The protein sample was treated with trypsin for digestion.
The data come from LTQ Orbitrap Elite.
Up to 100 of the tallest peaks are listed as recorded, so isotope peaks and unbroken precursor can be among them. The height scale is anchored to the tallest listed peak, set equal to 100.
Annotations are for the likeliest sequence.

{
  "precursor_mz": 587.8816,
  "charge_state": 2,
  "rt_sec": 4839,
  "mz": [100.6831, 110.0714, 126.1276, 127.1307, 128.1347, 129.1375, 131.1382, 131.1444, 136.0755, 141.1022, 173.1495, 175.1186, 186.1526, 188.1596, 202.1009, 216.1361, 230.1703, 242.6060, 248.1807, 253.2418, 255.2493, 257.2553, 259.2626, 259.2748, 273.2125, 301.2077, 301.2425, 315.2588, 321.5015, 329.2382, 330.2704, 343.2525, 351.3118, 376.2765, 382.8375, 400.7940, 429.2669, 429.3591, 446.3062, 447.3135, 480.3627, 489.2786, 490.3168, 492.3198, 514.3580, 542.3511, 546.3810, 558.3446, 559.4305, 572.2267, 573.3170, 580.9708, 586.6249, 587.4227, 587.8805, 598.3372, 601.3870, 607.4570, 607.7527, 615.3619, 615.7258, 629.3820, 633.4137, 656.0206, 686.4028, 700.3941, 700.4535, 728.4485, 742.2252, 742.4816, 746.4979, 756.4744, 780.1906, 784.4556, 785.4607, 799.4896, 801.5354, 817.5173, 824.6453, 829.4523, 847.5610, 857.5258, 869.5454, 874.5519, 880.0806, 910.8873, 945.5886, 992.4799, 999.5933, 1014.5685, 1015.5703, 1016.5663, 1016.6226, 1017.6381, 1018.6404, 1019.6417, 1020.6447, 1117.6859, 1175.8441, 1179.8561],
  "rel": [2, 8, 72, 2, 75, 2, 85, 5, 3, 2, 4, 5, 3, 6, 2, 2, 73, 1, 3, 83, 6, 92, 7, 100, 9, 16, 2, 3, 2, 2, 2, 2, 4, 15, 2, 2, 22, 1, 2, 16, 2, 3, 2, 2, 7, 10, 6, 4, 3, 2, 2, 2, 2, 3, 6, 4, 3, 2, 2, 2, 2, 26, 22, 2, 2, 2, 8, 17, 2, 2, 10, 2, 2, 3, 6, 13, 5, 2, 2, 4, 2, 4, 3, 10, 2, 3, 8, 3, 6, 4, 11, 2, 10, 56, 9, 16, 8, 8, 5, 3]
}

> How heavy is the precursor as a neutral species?
Evaluating 2 × (m/z − 1.00728) gives 1173.749 Da.

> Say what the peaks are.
{"376.2765": "y1", "447.3135": "y2", "546.3810": "y3", "633.4137": "y4", "746.4979": "y5", "874.5519": "y6", "301.2077": "b1", "429.2669": "b2", "542.3511": "b3", "629.3820": "b4", "728.4485": "b5", "799.4896": "b6", "857.5258": "y6-NH3", "273.2125": "a1", "514.3580": "a3", "601.3870": "a4", "700.4535": "a5", "587.8805": "p 2+", "230.1703": "intact tag", "126.1276": "reporter", "127.1307": "reporter", "128.1347": "reporter", "129.1375": "reporter", "131.1382": "reporter", "131.1444": "reporter"}

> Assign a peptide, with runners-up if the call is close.
(+229.16)-AQLSVAK(+229.16)
Probability correct: 99%

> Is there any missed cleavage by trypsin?
Missed sites: 0.